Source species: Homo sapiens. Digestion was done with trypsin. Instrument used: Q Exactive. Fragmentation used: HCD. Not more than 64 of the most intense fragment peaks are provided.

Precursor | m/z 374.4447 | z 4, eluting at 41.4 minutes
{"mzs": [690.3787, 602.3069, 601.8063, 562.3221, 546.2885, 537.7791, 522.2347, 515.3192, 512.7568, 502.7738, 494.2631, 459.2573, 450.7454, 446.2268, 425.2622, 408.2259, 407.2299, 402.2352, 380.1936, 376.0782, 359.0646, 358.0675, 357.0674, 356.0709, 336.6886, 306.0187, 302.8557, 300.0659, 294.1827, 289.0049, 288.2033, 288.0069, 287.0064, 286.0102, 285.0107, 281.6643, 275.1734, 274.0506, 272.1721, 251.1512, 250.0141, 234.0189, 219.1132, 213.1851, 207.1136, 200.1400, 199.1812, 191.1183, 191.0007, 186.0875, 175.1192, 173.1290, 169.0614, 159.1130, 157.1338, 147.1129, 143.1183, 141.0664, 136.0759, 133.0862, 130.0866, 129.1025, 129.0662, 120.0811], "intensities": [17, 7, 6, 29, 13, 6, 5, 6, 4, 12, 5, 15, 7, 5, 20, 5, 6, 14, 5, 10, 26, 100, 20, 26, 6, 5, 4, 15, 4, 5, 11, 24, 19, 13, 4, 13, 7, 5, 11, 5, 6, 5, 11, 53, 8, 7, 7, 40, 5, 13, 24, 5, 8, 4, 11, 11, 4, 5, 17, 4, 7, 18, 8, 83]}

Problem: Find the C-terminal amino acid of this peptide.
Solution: The residue is arginine (R).

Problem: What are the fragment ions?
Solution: [(175.1192, "y1 +R"), (288.2033, "y2 +L"), (425.2622, "y3 +H"), (562.3221, "y4 +H"), (281.6643, "y4++"), (690.3787, "y5 +Q"), (402.2352, "y6++ +L"), (459.2573, "y7++ +N"), (502.7738, "y8++ +S"), (546.2885, "y9++ +S"), (219.1132, "b2 +AF"), (450.7454, "y7-NH3++"), (494.2631, "y8-NH3++"), (537.7791, "y9-NH3++"), (601.8063, "y10-NH3++"), (191.1183, "a2"), (120.0811, "F immonium"), (602.3069, "y10-NH3++ isotope")]

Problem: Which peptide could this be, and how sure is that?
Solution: AFGQSSNLQHHLR
Chance of being right: 99%

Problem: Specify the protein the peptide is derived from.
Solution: Zinc finger protein 358 (ZNF358, Q9NW07), residues 327 to 339.

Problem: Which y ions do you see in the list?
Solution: y1, y2, y3, y4, y5, y6, y7, y8 and y9.

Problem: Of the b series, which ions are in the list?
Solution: b2.